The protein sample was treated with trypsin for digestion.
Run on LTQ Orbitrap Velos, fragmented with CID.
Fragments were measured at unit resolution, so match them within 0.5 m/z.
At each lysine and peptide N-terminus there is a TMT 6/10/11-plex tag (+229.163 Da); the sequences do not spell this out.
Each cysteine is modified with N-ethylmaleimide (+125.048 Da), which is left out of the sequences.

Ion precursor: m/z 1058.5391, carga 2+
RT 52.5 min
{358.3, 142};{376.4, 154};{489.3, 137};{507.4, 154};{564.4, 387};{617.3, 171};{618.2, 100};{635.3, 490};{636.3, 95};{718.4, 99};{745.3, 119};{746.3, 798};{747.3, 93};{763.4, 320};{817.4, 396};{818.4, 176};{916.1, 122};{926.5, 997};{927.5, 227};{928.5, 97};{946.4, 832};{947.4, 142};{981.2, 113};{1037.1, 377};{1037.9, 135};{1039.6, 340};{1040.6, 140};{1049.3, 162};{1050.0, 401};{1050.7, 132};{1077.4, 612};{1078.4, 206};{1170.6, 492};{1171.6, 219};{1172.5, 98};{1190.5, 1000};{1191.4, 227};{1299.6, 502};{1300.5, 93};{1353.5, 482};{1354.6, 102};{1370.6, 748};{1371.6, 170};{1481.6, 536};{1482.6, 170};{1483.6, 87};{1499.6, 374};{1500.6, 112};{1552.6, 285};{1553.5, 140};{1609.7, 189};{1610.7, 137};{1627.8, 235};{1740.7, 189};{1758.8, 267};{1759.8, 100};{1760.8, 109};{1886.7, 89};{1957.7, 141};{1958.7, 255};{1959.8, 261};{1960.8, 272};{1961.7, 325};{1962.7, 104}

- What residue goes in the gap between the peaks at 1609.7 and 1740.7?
  The distance between the peaks is 131.0, which fits the residue mass of methionine (M), 131.0.

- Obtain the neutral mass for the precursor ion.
  2115.064 Da, the result of (m/z minus 1.00728) times 2.

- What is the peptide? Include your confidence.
  QMQEAEMIYQAGMK
Match probability: 99%

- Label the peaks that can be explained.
  y1 at 376.4, y2 at 507.4, y3 at 564.4, y4 at 635.3, y5 at 763.4, y6 at 926.5, y7 at 1039.6, y8 at 1170.6, y9 at 1299.6, y10 at 1370.6, y11 at 1499.6, y12 at 1627.8, y13 at 1758.8, b1 at 358.3, b2 at 489.3, b3 at 617.3, b4 at 746.3, b5 at 817.4, b6 at 946.4, b7 at 1077.4, b8 at 1190.5, b9 at 1353.5, b10 at 1481.6, b11 at 1552.6, b12 at 1609.7, b13 at 1740.7, y5-H2O at 745.3, a4 at 718.4, y4 iso1 at 636.3, b4 iso1 at 747.3, b5 iso1 at 818.4, y6 iso1 at 927.5, b6 iso1 at 947.4, y7 iso1 at 1040.6, b7 iso1 at 1078.4, y8 iso1 at 1171.6, b8 iso1 at 1191.4, y9 iso1 at 1300.5, b9 iso1 at 1354.6, y10 iso1 at 1371.6, y11 iso1 at 1500.6, b11 iso1 at 1553.5, y13 iso1 at 1759.8

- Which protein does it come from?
  Protein sel-1 homolog 1 (Sel1l, Q9Z2G6), residues 175 to 188.

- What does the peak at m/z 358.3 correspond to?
  m/z: 358.3 | Ion: b1 | Description: the first residue (Q), charge 1+

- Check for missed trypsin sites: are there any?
  Zero.

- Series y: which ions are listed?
  y1, y2, y3, y4, y5, y6, y7, y8, y9, y10, y11, y12 and y13.